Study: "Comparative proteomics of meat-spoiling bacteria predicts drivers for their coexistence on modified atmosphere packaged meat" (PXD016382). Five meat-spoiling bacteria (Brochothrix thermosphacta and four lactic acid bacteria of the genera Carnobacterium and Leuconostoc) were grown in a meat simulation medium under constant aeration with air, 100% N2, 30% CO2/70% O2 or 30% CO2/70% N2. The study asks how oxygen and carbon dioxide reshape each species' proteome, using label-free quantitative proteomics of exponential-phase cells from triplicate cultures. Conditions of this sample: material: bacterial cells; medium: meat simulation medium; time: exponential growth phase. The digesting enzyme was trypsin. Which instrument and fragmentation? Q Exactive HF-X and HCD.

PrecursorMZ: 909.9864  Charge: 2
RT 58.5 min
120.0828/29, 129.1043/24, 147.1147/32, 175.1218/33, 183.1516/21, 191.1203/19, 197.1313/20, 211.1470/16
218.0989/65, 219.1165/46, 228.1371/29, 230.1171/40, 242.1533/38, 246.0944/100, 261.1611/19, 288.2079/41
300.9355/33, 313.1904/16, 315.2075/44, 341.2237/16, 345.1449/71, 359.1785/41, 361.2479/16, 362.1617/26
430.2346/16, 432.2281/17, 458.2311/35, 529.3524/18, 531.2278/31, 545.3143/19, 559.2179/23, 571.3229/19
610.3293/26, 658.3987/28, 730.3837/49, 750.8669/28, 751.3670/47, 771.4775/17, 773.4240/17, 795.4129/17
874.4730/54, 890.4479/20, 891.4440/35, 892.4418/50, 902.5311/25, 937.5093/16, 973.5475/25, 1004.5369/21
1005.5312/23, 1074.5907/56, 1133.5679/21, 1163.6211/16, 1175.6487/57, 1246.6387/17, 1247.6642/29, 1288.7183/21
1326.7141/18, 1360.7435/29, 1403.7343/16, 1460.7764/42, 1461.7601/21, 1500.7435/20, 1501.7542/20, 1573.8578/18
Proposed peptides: {"[Carbamyl]-MALGDLTTVTEDLQIR": "high, 85%"}
PTMs: carbamylation on the N-terminus
Mass error: +21.4 ppm
Backbone bonds with an ion: 12 of 15
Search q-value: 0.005
Source protein: Trigger factor (tig, A0A1D2L5E3)
Location: 398-413
Organism: Brochothrix thermosphacta
Neutral mass: 1817.958 Da
Fragment annotation: y1 +R 175.1218, y2 +I 288.2079, y4 +LQ 529.3524, y6 +ED 773.4240, y7 +T 874.4730, y8 +V 973.5475, y9 +T 1074.5907, y10 +T 1175.6487, y11 +L 1288.7183, y12 +D 1403.7343, y13 +G 1460.7764, y14 +L 1573.8578, b2 +[Carbamyl]-MA 246.0944, b3 +L 359.1785, b5 +GD 531.2278, a2 218.0989, int ALG 242.1533